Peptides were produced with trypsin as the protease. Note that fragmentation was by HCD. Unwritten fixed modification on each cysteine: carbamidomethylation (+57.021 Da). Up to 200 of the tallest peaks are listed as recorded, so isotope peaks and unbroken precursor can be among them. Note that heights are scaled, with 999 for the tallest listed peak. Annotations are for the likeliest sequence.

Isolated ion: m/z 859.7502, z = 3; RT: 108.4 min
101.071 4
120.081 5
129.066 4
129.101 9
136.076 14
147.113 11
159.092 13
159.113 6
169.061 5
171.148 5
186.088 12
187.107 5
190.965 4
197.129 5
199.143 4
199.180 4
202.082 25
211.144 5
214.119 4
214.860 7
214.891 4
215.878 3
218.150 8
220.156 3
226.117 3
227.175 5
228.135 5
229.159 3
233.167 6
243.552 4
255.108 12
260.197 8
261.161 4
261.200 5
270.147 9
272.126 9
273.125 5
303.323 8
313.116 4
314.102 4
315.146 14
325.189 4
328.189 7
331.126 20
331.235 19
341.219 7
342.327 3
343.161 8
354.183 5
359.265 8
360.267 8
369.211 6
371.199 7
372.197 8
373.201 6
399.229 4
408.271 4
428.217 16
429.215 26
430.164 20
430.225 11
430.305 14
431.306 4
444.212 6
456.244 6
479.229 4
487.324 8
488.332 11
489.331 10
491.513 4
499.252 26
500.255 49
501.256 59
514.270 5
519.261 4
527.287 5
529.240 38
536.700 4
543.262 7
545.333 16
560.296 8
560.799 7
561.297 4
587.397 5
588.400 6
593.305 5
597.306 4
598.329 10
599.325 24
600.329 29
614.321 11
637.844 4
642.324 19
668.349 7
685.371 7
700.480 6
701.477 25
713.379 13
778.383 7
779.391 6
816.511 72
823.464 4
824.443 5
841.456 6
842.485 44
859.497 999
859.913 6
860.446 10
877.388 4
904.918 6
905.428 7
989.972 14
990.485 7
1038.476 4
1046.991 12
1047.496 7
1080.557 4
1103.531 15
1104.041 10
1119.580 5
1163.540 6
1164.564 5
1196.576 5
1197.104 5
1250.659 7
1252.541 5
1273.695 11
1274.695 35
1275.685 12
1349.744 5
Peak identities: 147.113 = y1, 527.287 = y9^2, 904.918 = y15^2, 989.972 = y17^2, 1046.991 = y18^2, 1103.531 = y19^2, 1196.576 = y21^2, 186.088 = b2, 599.325 = b6, 129.101 = y1-18, 1038.476 = y18-17^2, 169.061 = b2-17, 255.108 = b3-18, 354.183 = b4-18, 101.071 = Q immonium, 905.428 = y15^2 isotope, 1047.496 = y18^2 isotope, 1104.041 = y19^2 isotope
Likeliest peptide: GQSVLNGLLDDCHDLVNDLSHQK (0.90)
Molecular formula: C107H173N33O39S | Monoisotopic mass: 2576.2289 Da | Mass error: -0.1 ppm | Cleavages seen: 7 of 22 | Measured neutral mass: 2576.229 Da | Residues the ladder does not order: G1-Q2, S3-V4, G7-L8, L9-D14, L15-Q22